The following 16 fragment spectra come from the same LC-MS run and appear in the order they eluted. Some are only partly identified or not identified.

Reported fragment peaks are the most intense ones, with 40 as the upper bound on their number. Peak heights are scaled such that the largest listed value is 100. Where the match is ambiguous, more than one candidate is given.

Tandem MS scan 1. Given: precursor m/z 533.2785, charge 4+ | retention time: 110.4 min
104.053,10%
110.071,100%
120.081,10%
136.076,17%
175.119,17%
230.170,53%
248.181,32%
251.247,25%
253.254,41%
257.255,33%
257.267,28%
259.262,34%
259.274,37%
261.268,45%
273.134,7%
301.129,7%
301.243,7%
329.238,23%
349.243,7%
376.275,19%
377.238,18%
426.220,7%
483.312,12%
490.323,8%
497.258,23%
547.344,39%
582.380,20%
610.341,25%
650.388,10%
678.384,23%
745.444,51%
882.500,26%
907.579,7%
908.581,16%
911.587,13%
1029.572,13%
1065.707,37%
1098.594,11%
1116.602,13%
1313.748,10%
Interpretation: (+229.16)-VPGVYHFSC(+57.02)MILANHR (leaning, 75%); else another sequence or form (doubtful, 25%)
Peak assignments: y1 (175.119), y3 (426.220), y4 (497.258), y5 (610.341), b1 (329.238), b3 (483.312), b4 (582.380), b5 (745.444), b6 (882.500), b7 (1029.572), b8 (1116.602), b8-H2O (1098.594), a1 (301.243), int(YH-CO) (273.134), int(YH) (301.129), imm(M) (104.053), imm(H) (110.071), imm(F) (120.081), imm(Y) (136.076), cleaved tag (230.170)

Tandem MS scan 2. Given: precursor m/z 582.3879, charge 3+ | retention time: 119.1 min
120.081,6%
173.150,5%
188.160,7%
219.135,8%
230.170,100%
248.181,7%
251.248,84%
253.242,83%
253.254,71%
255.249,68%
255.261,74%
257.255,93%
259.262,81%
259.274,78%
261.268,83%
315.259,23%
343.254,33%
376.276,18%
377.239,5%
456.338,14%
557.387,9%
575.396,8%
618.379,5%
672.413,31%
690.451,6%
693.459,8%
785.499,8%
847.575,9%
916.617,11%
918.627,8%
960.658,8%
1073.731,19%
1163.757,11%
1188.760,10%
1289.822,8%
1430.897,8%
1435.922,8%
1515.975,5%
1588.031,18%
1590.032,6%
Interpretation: (+229.16)-LITN(+0.98)LINK(+229.16)K(+229.16) (confident, 99%)
Explained intensity: 25% | From protein: Vitellogenin domain-containing protein (MGAL_10B076141, A0A8B6HLJ4)
Peak assignments: y1 (376.276), y3 (847.575), y4 (960.658), y5 (1073.731), y6 (1188.760), y7 (1289.822), b1 (343.254), b2 (456.338), b3 (557.387), b4 (672.413), b5 (785.499), a1 (315.259), cleaved tag (230.170)

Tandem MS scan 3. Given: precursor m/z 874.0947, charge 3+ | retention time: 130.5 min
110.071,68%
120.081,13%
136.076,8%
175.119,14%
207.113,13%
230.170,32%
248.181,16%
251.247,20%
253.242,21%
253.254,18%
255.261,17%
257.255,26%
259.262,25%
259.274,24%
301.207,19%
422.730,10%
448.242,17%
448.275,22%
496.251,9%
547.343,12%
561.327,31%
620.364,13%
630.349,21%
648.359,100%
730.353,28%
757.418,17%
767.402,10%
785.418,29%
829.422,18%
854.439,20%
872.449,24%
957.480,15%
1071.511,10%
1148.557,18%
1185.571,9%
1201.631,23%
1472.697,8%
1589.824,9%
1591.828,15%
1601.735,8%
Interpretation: (+229.16)-MSLSHSFESSLNNQVSFTYGR (leaning, 75%); else another sequence or form (doubtful, 25%)
Peak assignments: y1 (175.119), y4 (496.251), y6 (730.353), y7 (829.422), y8 (957.480), y9 (1071.511), y10 (1185.571), y13 (1472.697), b2 (448.242), b3 (561.327), b4 (648.359), b5 (785.418), b6 (872.449), b8 (1148.557), b4-H2O (630.349), b5-H2O (767.402), b6-H2O (854.439), a4 (620.364), a5 (757.418), imm(H) (110.071), imm(F) (120.081), imm(Y) (136.076), cleaved tag (230.170)

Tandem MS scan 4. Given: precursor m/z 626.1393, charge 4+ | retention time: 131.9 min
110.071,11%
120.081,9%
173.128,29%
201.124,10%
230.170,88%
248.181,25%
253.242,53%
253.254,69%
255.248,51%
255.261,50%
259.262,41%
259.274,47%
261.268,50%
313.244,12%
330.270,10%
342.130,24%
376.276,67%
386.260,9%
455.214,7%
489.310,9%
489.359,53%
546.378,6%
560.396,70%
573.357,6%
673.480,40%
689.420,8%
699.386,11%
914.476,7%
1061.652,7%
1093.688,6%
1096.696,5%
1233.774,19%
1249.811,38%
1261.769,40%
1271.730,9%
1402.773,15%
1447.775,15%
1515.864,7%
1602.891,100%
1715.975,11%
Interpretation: SLMK(+229.16)SQK(+229.16)PEDLILALK(+229.16) (confident, 99%)
Explained intensity: 51% | From protein: Vitellogenin (MGAL_10B083961, A0A8B6F3S5)
Peak assignments: y1 (376.276), y2 (489.359), y3 (560.396), y4 (673.480), b2 (201.124), b4 (689.420), b7 (1261.769), b10 (1602.891), b11 (1715.975), a2 (173.128), a7 (1233.774), int(PED) (342.130), int(PEDL) (455.214), int(K(+229.16)SQ) (573.357), int(K(+229.16)PED) (699.386), cleaved tag (230.170)

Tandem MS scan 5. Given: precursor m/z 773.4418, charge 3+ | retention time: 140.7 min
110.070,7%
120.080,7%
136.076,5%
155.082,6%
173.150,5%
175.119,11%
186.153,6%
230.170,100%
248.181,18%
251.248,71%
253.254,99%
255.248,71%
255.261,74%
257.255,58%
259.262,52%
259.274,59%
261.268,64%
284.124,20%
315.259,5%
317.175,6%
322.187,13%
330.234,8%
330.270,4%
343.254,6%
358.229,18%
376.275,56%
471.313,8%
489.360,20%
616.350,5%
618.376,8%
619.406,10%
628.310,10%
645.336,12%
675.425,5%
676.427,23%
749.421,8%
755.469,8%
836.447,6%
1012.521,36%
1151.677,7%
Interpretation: (+229.16)-QIFMSLK(+229.16)PGVNPPEFR (fairly confident, 90%)
Explained intensity: 24% | From protein: Vitellogenin (MGAL_10B083961, A0A8B6F3S5) | Peptide ends: one end was not made by the enzyme
Peak assignments: y1 (175.119), y2 (322.187), y5 (645.336), y9 (1012.521), b1 (358.229), b2 (471.313), b3 (618.376), b4 (749.421), b5 (836.447), y5-NH3 (628.310), a1 (330.234), imm(F) (120.080), cleaved tag (230.170)

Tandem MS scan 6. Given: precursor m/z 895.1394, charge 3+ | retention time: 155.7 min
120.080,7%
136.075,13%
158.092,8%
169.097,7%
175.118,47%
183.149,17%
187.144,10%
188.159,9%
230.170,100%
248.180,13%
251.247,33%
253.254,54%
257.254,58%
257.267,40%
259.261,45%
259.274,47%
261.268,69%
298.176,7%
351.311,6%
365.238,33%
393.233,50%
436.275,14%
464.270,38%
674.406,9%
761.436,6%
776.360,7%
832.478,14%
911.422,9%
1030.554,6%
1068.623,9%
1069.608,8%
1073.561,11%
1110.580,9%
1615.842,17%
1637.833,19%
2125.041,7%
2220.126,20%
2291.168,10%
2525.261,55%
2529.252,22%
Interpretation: (+229.16)-YAPISAVDQASFNPALNNAVTLR, carrying a sodium ion in place of a proton (+21.982 Da) at an undetermined site (tentative, 40%); else another sequence or form (tentative, 60%)
Peak assignments: y1 (175.118), y10 (1068.623), y15 (1615.842), y21 (2220.126), y21++ (1110.580), y22 (2291.168), b1 (393.233), b2 (464.270), b4 (674.406), b5 (761.436), b6 (832.478), b18 (2125.041), y1-NH3 (158.092), a1 (365.238), a2 (436.275), int(PIS) (298.176), imm(F) (120.080), imm(Y) (136.075), cleaved tag (230.170)

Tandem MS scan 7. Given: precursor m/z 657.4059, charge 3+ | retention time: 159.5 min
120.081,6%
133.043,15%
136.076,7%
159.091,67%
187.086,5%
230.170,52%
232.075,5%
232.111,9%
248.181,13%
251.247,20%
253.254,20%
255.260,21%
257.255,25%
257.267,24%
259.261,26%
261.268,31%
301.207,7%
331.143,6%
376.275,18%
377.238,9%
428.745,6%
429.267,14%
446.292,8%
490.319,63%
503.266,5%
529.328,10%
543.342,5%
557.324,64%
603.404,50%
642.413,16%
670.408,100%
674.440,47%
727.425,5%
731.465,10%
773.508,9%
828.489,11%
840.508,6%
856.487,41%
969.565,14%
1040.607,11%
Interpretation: (+229.16)-AQQLWLARVALNK(+229.16) as its M+1 isotope (fairly confident, 90%)
Explained intensity: 67% | From protein: MICOS complex subunit MIC60 (MGAL_10B032260, A0A8B6F587)
Peak assignments: y1 (376.275), y2 (490.319), y3 (603.404), y4 (674.440), y5 (773.508), b1 (301.207), b2 (429.267), b3 (557.324), b4 (670.408), b5 (856.487), b6 (969.565), b7 (1040.607), a3 (529.328), a4 (642.413), a5 (828.489), imm(W) (159.091), cleaved tag (230.170)

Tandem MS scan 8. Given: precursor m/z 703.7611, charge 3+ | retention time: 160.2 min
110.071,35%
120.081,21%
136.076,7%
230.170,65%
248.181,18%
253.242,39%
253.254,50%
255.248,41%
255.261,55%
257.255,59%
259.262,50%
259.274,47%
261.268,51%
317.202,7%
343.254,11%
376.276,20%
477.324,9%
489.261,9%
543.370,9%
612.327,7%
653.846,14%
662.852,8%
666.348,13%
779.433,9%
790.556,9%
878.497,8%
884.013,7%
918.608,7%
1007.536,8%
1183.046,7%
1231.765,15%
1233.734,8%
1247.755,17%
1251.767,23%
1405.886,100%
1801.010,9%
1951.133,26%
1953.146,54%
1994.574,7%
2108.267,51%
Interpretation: (+229.16)-LC(+57.02)YLVEALQGK(+229.16)K(+229.16) (fairly confident, 90%)
Explained intensity: 18% | From protein: Filamin (MGAL_10B000650, A0A8B6DL76) | Peptide ends: one end was not made by the enzyme
Peak assignments: y1 (376.276), y3 (790.556), y4 (918.608), y7 (1231.765), y11++ (884.013), b1 (343.254), b3 (666.348), b4 (779.433), b5 (878.497), b6 (1007.536), imm(Y) (136.076), cleaved tag (230.170)

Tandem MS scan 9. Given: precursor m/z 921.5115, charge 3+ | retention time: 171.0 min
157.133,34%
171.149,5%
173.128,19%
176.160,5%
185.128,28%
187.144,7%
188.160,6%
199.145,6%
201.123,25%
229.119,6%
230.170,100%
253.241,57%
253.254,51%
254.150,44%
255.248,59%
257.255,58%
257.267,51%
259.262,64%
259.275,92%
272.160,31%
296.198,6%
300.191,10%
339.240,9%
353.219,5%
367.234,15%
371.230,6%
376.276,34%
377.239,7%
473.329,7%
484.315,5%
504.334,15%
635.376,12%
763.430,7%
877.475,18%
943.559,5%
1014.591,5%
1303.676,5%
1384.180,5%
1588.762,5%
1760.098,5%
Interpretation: AISIVVEMSELEK(+229.16)NINQMQK(+229.16) (fairly confident, 90%)
Explained intensity: 38% | From protein: Vitellogenin (MGAL_10B083961, A0A8B6F3S5)
Peak assignments: y1 (376.276), y2 (504.334), y3 (635.376), y4 (763.430), y5 (877.475), b2 (185.128), b3 (272.160), b5 (484.315), b3-H2O (254.150), b4-H2O (367.234), a2 (157.133), int(SIV) (300.191), cleaved tag (230.170)

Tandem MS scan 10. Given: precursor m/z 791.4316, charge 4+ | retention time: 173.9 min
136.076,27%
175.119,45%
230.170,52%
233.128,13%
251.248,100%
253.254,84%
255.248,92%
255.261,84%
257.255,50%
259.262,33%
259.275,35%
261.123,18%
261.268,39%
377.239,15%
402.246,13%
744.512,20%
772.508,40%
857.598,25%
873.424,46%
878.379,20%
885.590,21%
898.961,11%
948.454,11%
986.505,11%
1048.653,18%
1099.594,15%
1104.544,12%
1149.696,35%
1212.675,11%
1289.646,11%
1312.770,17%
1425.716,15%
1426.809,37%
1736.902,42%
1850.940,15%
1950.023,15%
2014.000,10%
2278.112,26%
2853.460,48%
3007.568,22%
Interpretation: (+229.16)-K(+229.16)GQLYTYNPYIEIIIPNMENIR, carrying a sodium ion in place of a proton (+21.982 Da) at an undetermined site (fairly confident, 90%)
Peak assignments: y1 (175.119), y3 (402.246), y7 (873.424), y8 (986.505), y9 (1099.594), y10 (1212.675), y14 (1736.902), y15 (1850.940), y16 (2014.000), y18 (2278.112), b3 (772.508), b4 (885.590), b5 (1048.653), b6 (1149.696), b7 (1312.770), b8 (1426.809), a3 (744.512), a4 (857.598), imm(Y) (136.076), cleaved tag (230.170)

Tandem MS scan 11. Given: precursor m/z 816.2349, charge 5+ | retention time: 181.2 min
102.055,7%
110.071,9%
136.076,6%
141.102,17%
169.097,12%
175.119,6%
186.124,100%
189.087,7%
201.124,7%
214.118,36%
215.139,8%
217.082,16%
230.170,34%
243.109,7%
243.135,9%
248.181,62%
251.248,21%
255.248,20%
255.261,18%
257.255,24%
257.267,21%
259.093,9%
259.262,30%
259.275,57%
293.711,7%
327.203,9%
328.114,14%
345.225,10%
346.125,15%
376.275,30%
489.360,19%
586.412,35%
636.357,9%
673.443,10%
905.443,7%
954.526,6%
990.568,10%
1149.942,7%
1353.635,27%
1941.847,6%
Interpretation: (+229.16)-IQTTLESEEVNQVGSFVWTHLTNLMETSSPLK(+229.16) (tentative, 60%); else another sequence or form (tentative, 40%)
Peak assignments: y1 (376.275), y2 (489.360), y3 (586.412), y3++ (293.711), y4 (673.443), y7 (990.568), imm(E) (102.055), imm(H) (110.071), cleaved tag (230.170)

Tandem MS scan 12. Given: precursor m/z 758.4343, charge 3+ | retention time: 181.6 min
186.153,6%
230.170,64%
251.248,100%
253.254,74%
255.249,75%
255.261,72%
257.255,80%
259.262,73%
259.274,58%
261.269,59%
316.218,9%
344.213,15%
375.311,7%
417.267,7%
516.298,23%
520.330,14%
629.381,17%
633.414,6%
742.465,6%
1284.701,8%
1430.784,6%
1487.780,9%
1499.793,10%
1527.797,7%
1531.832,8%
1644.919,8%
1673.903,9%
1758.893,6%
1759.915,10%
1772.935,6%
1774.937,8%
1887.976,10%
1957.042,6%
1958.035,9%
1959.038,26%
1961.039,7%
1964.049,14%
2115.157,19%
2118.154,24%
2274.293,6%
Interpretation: VQGSNVNGK(+229.16)IGEDVVTAK(+229.16) (tentative, 60%); else (+229.16)-TNTTQLPEAAVRRETK(+229.16) (doubtful, 5%); else another sequence or form (doubtful, 35%)
Another sequence also explains some of the peaks.
Peak assignments (first sequence): b13 (1527.797), a13 (1499.793), cleaved tag (230.170)

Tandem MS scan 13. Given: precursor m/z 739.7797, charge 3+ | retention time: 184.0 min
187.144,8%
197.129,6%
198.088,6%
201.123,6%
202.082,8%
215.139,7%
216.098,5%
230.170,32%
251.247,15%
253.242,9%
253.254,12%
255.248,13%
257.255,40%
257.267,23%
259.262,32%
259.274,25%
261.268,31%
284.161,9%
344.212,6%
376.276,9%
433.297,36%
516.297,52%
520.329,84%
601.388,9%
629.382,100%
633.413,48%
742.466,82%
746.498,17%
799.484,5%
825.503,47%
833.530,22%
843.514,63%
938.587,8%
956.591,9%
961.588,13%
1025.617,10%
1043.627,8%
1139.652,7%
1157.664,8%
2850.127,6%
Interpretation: (+229.16)-NTALLTLSNVQSLISGK(+229.16) (leaning, 75%); else another sequence or form (doubtful, 25%)
Peak assignments: y1 (376.276), y2 (433.297), y3 (520.329), y4 (633.413), y5 (746.498), y6 (833.530), y7 (961.588), b1 (344.212), b3 (516.297), b4 (629.382), b5 (742.466), b6 (843.514), b7 (956.591), b8 (1043.627), b9 (1157.664), b6-H2O (825.503), b7-H2O (938.587), b8-H2O (1025.617), b9-H2O (1139.652), a4 (601.388), int(LT-CO) (187.144), int(LT-H2O) (197.129), int(QS-H2O) (198.088), int(LS) (201.123), int(SN) (202.082), int(LT) (215.139), int(QS) (216.098), cleaved tag (230.170)

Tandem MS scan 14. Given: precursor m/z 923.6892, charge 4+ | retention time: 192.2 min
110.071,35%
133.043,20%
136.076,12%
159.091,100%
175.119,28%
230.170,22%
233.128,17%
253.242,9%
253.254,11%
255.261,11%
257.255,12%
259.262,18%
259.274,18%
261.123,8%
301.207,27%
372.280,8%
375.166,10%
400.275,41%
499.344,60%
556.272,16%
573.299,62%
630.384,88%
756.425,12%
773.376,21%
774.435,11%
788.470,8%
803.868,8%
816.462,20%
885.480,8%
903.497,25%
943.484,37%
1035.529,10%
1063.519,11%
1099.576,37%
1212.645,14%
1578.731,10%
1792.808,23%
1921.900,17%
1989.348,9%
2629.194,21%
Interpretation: none found

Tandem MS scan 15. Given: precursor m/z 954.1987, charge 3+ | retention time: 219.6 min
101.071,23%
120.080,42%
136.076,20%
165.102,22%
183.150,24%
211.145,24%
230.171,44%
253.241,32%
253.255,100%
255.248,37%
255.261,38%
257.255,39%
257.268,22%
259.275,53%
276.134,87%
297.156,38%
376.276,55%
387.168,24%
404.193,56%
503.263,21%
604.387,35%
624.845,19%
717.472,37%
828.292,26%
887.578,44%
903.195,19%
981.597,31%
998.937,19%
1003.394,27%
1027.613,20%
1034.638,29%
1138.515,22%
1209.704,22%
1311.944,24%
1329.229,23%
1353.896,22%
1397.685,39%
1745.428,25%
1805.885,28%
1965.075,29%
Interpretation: FQQVPAQPGATSPLLQYFGILLDK(+229.16) (fairly confident, 90%)
Explained intensity: 41% | From protein: Clathrin heavy chain (MGAL_10B026917, A0A8B6GYC9)
Peak assignments: y1 (376.276), y3 (604.387), y4 (717.472), y6 (887.578), y7 (1034.638), b2 (276.134), b3 (404.193), b4 (503.263), b3-NH3 (387.168), int(PAQ) (297.156), imm(Q) (101.071), imm(F) (120.080), imm(Y) (136.076), cleaved tag (230.171)

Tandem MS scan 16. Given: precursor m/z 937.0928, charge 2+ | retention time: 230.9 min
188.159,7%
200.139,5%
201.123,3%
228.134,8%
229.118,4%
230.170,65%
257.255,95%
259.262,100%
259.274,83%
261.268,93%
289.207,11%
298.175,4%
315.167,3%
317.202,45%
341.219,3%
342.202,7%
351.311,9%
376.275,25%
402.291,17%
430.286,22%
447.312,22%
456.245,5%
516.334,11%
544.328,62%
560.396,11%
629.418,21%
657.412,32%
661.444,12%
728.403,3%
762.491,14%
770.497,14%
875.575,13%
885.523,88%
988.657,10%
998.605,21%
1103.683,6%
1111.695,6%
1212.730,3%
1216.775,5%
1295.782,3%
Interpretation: (+229.16)-SINILDILTTLAK(+229.16) (leaning, 75%); else another sequence or form (doubtful, 25%)
Peak assignments: y1 (376.275), y2 (447.312), y3 (560.396), y4 (661.444), y5 (762.491), y6 (875.575), y7 (988.657), y8 (1103.683), y9 (1216.775), b1 (317.202), b2 (430.286), b3 (544.328), b4 (657.412), b5 (770.497), b6 (885.523), b7 (998.605), b8 (1111.695), b9 (1212.730), b10-H2O (1295.782), a1 (289.207), a2 (402.291), a3 (516.334), a4 (629.418), int(IN-CO) (200.139), int(LD-CO) (201.123), int(IN) (228.134), int(LD) (229.118), int(INI) (341.219), int(ILD) (342.202), int(NILD) (456.245), cleaved tag (230.170)

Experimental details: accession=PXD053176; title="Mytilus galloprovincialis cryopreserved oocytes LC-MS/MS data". The sample analysed here came from Mytilus galloprovincialis. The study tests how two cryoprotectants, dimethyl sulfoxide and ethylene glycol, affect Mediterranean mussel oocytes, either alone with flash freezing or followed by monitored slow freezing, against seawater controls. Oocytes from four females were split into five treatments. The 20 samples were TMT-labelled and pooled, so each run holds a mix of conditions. Experimental condition: material: oocytes; multiplexed conditions: seawater control, DMSO 1.5 M, ethylene glycol 1.5 M, each cryoprotectant with flash freezing or monitored slow freezing; fraction: 8. Proteins were proteolysed with trypsin. Measured on LTQ Orbitrap Elite.